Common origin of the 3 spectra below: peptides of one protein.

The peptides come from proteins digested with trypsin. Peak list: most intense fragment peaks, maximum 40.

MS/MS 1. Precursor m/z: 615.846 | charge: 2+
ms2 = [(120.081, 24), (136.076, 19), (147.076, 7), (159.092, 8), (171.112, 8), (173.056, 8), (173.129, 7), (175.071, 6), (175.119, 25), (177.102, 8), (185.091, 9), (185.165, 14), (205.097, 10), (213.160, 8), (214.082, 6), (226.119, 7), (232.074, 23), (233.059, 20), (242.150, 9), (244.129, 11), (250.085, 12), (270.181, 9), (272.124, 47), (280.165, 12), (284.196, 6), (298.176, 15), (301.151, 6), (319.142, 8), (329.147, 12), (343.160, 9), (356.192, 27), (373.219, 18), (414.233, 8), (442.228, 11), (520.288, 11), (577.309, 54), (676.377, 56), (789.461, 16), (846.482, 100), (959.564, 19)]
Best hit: GDVIGIVGFPTR (prob. 0.99)
Fragment annotation: 846.482: y8, 676.377: y6, 577.309: y5, 272.124: b3, 356.192: y3-NH3, 175.119: y1, 120.081: Imm-F, 959.564: y9, 373.219: y3, 789.461: y7, 185.165: int. VI-CO, 442.228: b5, 520.288: y4, 244.129: a3, 205.097: int. GF, 270.181: int. VIG, 177.102: int. GF-CO, 173.056: b2, 213.160: int. VI, 171.112: int. IG, 414.233: a5, 284.196: int. IGI

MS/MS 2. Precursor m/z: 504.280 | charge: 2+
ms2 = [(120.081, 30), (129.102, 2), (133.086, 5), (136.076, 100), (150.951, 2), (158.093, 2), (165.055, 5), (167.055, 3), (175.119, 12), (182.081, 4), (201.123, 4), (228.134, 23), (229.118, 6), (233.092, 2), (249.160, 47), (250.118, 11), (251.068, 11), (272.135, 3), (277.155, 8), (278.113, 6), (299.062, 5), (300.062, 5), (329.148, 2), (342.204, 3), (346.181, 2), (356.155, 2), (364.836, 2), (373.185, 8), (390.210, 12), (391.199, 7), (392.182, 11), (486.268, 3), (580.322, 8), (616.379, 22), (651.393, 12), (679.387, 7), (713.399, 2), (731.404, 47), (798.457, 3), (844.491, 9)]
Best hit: YLDLITNR (prob. 0.99)
Fragment annotation: 136.076: Imm-Y, 249.160: a2, 731.404: y6, 616.379: y5, 175.119: y1, 390.210: y3, 392.182: b3, 844.491: y7, 373.185: y3-NH3, 277.155: b2, 229.118: int. LD, 201.123: int. LD-CO, 486.268: y4-NH3, 272.135: y2-NH3, 342.204: int. LDL, 158.093: y1-NH3, 713.399: y6-H2O

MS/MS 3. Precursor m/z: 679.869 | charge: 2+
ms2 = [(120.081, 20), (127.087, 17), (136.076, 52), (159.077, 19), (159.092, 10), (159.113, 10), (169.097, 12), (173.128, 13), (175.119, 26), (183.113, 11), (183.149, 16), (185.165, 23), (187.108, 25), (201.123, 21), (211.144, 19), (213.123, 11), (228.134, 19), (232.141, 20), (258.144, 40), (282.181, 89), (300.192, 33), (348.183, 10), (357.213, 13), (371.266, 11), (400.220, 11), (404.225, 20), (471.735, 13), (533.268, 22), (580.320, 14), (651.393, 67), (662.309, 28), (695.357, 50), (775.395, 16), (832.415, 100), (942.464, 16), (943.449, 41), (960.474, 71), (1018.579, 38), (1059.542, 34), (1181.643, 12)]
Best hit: VSLVQGLEEATGR (prob. 0.99)
Fragment annotation: 832.415: y8, 282.181: b3-H2O, 960.474: y9, 943.449: y9-NH3, 1059.542: y10, 300.192: b3, 662.309: y6, 175.119: y1, 187.108: b2, 533.268: y5, 201.123: int. SL, 232.141: y2, 404.225: y4, 228.134: int. VQ, 159.077: int. TG, 942.464: y9-H2O, 775.395: y7, 471.735: y9-H2O^2+, 173.128: int. SL-CO, 169.097: b2-H2O, 183.113: int. SL-H2O, 159.113: a2

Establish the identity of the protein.
Lysine--tRNA ligase (PTSG_01071, F2TYB2, Salpingoeca rosetta).

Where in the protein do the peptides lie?
GDVIGIVGFPTR (162-173), YLDLITNR (214-221), VSLVQGLEEATGR (377-389).

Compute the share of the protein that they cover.
33 of 796 residues, which is 4%.